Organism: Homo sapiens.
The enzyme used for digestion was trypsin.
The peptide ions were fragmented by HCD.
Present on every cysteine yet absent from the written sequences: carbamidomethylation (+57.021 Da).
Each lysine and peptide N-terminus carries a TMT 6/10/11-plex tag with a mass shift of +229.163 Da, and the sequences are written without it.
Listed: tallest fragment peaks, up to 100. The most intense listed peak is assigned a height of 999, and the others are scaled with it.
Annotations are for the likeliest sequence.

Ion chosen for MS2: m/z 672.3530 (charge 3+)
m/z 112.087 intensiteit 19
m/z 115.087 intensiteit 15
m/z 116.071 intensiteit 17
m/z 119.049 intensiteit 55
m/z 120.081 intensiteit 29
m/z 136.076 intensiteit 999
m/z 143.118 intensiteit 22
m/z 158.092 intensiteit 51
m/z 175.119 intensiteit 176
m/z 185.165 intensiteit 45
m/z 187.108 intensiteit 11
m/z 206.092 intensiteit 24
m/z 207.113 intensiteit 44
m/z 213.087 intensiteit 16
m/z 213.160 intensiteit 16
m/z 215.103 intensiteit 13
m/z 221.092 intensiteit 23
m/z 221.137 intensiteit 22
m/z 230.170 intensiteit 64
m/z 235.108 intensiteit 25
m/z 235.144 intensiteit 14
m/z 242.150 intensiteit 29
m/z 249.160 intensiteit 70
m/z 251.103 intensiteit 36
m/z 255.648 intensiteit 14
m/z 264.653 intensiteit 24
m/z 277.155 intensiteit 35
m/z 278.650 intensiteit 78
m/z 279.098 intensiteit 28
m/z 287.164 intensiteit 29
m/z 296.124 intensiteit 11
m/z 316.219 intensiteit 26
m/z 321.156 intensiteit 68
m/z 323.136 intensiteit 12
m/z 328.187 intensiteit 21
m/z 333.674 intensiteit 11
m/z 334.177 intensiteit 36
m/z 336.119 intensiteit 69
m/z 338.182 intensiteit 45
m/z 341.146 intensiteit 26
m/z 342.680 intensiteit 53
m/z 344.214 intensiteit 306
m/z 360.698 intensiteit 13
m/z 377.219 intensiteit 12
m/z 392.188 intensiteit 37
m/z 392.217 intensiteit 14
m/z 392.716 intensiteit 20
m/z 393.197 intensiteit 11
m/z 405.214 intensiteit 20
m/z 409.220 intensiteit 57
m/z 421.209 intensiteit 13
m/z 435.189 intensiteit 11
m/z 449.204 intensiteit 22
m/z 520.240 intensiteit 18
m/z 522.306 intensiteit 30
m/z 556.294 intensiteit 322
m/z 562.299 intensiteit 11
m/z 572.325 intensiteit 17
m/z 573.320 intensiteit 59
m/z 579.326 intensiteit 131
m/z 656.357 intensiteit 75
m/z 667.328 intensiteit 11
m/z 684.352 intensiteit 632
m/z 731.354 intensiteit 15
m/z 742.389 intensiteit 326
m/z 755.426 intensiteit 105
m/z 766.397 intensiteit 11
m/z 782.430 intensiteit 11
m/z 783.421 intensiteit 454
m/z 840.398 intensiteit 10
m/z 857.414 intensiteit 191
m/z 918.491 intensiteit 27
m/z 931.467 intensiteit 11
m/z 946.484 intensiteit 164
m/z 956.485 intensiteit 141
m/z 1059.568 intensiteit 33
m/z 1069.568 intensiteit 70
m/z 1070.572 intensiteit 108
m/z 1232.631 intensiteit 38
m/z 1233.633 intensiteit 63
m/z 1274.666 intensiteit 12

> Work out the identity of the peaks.
* 175.12 = y1 +R
* 338.18 = y2 +Y
* 409.22 = y3 +A
* 522.31 = y4 +L
* 579.33 = y5 +G
* 742.39 = y6 +Y
* 857.41 = y7 +D
* 956.49 = y8 +V
* 1069.57 = y9 +L
* 1232.63 = y10 +Y
* 344.21 = b1 +N
* 556.29 = b3 +PD
* 684.35 = b4 +Q
* 783.42 = b5 +V
* 946.48 = b6 +Y
* 1059.57 = b7 +L
* 158.09 = y1-NH3
* 321.16 = y2-NH3
* 562.30 = y5-NH3
* 840.40 = y7-NH3
* 667.33 = b4-NH3
* 766.40 = b5-NH3
* 316.22 = a1
* 656.36 = a4
* 755.43 = a5
* 918.49 = a6
* 185.17 = int(LV-CO)
* 187.11 = int(VD-CO)
* 207.11 = int(AY-CO)
* 213.09 = int(PD)
* 213.16 = int(LV)
* 215.10 = int(VD)
* 221.09 = int(YG)
* 235.11 = int(AY)
* 242.15 = int(GLA)
* 249.16 = int(YL-CO)
* 251.10 = int(DY-CO)
* 277.16 = int(YL)
* 279.10 = int(DY)
* 328.19 = int(LVD)
* 334.18 = int(YGL)
* 336.12 = int(DYG)
* 341.15 = int(PDQ)
* 405.21 = int(YGLA)
* 435.19 = int(VDYG)
* 449.20 = int(DYGL)
* 112.09 = imm. R-NH3
* 136.08 = imm. Y
* 230.17 = intact tag

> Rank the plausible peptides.
NPDQVYLVDYGLAYR (99%)

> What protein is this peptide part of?
Serine/threonine-protein kinase VRK1 (VRK1, Q99986), residues 189 to 203.

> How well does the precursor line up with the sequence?
Theoretical m/z 672.3527; mass error +0.4 ppm.